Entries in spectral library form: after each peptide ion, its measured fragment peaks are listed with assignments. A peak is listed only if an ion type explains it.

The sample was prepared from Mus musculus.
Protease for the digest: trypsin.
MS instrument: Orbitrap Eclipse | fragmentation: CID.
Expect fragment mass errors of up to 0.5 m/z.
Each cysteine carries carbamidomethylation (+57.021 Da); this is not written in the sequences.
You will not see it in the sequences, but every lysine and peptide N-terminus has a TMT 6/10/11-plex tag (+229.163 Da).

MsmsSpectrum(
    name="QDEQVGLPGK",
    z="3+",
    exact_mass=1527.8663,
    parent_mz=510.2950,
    mass_to_charge=[265.80,376.34,433.31,443.74,464.57,473.14,500.61,504.44,528.91,530.32,531.35,886.40,887.37,999.50,1000.47],
    i=[57.8,7.2,7.7,13.7,6.6,9.6,100.0,8.4,11.1,61.7,15.1,11.7,7.9,15.9,7.5],
    ann=["y3++","y1","y2","b6++","y7++","b2","b7++","prec-H2O+++","y8++","y3","y3 M+1","b6","b6 M+1","b7","b7 M+1"]
)
Estimated confidence: 0.99